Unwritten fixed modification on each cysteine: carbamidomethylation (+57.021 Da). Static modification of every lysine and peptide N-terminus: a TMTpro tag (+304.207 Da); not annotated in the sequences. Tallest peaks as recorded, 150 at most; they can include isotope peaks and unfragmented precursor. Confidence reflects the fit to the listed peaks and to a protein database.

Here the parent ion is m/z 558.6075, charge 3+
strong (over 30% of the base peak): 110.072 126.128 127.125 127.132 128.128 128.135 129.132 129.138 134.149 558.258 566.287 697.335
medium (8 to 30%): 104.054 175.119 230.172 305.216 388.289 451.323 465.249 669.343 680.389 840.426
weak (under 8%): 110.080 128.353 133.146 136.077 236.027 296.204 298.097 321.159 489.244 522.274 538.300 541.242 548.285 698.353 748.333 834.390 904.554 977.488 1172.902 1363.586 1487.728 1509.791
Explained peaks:
- 104.054: immonium M
- 110.072: immonium H
- 126.128: tag reporter
- 127.125: tag reporter
- 127.132: tag reporter
- 128.128: tag reporter
- 128.135: tag reporter
- 129.132: tag reporter
- 129.138: tag reporter
- 133.146: tag reporter
- 134.149: tag reporter
- 298.097: HC internal
- 305.216: cleaved tag
- 451.323: y1
- 465.249: b1
- 489.244: y5++
- 538.300: a2
- 548.285: b2-H2O
- 566.287: b2
- 669.343: a3
- 680.389: y3
- 697.335: b3
- 834.390: b4
- 840.426: y4
- 977.488: y5
Proposed sequence: CTMHCNDK
P(correct): 99%
Modified residues: only the fixed ones; Molecular formula: C55[13C]14H114N16[15N]4O21S3; Calculated mass: 1672.7981 Da; Error: +1.6 ppm; Bonds covered: 6 of 7; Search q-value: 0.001; Taxon: Mus musculus; Observed mass: 1672.801 Da; Residues whose order the peaks leave open: N6-D7

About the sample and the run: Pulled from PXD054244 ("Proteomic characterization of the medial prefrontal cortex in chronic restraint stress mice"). The sample was prepared from Mus musculus. Sample details: material: medial prefrontal cortex. Proteins were cut into peptides with trypsin. MS instrument: Orbitrap Fusion Lumos.